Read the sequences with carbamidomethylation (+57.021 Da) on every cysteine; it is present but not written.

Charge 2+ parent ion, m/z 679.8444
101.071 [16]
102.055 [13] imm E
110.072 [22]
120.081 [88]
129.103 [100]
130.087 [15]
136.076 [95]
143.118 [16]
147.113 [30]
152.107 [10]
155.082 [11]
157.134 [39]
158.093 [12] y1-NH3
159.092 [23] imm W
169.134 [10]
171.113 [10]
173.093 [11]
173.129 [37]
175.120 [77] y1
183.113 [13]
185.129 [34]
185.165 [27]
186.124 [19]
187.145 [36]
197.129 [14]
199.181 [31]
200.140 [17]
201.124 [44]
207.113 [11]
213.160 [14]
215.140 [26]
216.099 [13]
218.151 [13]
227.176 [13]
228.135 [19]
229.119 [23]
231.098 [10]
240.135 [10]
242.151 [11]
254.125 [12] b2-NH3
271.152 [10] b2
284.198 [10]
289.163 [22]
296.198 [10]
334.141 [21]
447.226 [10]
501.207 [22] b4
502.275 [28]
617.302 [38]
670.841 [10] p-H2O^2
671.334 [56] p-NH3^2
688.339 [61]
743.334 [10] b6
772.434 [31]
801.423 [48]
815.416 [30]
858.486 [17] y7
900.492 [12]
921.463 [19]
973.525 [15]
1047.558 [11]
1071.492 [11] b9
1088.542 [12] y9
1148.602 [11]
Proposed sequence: NRDDELWAALR 99%
Formula: C58H91N19O19 | Monoisotopic mass: 1357.6739 Da | Error: +0.3 ppm | Share of listed intensity explained: 18% | Bonds covered: 5 of 10 | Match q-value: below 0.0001 | Measured neutral mass: 1357.674 Da
Another precursor seems to contribute: LATEEGYKTFVIADNVGGR (3+, m/z 680.68): 185.129: b2, 289.163: y3, 502.275: y5, 617.302: y6, 688.339: y7, 801.423: y8, 900.492: y9, 1047.558: y10

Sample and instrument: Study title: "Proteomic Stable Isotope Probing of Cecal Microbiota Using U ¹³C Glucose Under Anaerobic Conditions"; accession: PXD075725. Recorded for this sample: organism: mouse cecal microbiota; treatment: 100% U-13C glucose labelling; medium: deoxygenated M9 medium with 0.3 g/L sodium thioglycolate; setting: anaerobic incubation. The proteins had been digested by trypsin. MS2 spectra: HCD, acquired on Orbitrap Fusion Lumos.